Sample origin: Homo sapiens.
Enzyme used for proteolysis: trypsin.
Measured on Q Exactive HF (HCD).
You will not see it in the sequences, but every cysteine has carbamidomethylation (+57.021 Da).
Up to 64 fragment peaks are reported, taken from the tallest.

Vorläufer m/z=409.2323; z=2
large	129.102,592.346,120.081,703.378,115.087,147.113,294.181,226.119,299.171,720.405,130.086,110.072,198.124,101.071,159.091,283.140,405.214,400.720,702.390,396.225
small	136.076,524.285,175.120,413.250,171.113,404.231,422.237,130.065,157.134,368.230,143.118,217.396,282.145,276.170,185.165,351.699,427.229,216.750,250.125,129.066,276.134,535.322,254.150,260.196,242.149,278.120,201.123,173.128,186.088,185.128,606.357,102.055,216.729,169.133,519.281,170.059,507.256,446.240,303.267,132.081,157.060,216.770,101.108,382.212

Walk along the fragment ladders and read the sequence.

The 2+ precursor at m/z 409.2323 corresponds to a neutral mass of 816.450 Da.

The y-ion series, read from the C-terminus, with a start of 19.018 (water plus a proton):
y1 147.113: +128.095 = K
y2 294.181: +147.068 = F
y3 422.237: +128.056 = Q
y4 535.322: +113.085 = L/I
y5 592.346: +57.024 = G
y6 720.405: +128.059 = Q
Intact peptide (MH+) less the final y ion: 97.05 = P

b ladder as read from the N-terminus, with a proton (1.007) as the base:
b2 226.119: +225.112 = a gap, perhaps P + Q
b3 283.140: +57.021 = G
b4 396.225: +113.085 = L/I
b5 524.285: +128.060 = Q
The whole peptide (MH+ - H2O) lies 275.16 above the last b ion, matching a gap, perhaps F + K

It matches PQGLQFK, which is 816.449 Da by calculation. The steps do not tell L from I, so the letters chosen there are not shown by the ladders.

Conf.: 99%
What each peak is:
imm. Q: 101.071
imm. K: 101.108
imm. F: 120.081
y1-H2O: 129.102
y1-NH3: 130.086
internal-GL-CO: 143.118
y1: 147.113
internal-GL: 171.113
internal-QG: 186.088
a2: 198.124
b2: 226.119
internal-LQ: 242.149
internal-QF: 276.134
y2-H2O: 276.170
b3: 283.140
y2: 294.181
internal-QGL: 299.171
a4: 368.230
b4: 396.225
parent-NH3^2+: 400.720
y3-H2O: 404.231
y3-NH3: 405.214
y3: 422.237
internal-QGLQ: 427.229
internal-GLQF: 446.240
b5-NH3: 507.256
b5: 524.285
y4: 535.322
y5: 592.346
y6-NH3: 703.378
y6: 720.405